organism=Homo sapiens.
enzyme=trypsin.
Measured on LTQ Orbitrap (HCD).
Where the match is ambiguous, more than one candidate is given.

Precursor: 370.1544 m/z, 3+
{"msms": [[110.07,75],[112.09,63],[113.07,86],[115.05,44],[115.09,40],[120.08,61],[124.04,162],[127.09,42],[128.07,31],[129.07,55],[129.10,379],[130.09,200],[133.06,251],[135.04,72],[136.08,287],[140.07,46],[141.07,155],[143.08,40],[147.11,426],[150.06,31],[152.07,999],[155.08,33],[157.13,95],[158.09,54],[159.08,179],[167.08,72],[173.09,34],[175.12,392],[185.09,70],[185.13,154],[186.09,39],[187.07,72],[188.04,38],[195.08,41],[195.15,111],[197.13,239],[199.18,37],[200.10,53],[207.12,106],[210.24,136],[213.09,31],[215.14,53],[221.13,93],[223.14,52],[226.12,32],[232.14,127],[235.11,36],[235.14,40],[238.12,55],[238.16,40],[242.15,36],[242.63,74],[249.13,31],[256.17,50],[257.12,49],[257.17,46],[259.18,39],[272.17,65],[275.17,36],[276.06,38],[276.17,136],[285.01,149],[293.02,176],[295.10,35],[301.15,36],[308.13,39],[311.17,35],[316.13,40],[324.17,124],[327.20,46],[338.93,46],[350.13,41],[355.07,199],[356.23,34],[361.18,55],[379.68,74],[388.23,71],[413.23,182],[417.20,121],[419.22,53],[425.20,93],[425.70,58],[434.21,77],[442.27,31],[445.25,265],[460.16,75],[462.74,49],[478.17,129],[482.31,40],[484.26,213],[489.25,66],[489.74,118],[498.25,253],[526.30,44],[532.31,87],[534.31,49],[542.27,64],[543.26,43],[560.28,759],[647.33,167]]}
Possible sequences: {"DC[+57.0215]GEYAHTR": "firm"}
Modified residues: carbamidomethylation on C2
Formula: C44H65N15O17S
Calculated mass: 1107.4404 Da
Error: +0.9 ppm
Explained intensity: 19%
Bonds covered: 6 of 8
Species: Homo sapiens
Measured neutral mass: 1107.441 Da
Residues whose order the peaks leave open: D1-C2, G3-E4
Labelled peaks: [(175.12, "y1"), (276.17, "y2"), (413.23, "y3"), (207.12, "y3^2+"), (484.26, "y4"), (242.63, "y4^2+"), (647.33, "y5"), (324.17, "y5^2+"), (417.20, "y7^2+"), (276.06, "b2"), (158.09, "y1-NH3"), (379.68, "y6-H2O^2+"), (110.07, "imm H"), (112.09, "imm R-NH3"), (136.08, "imm Y")]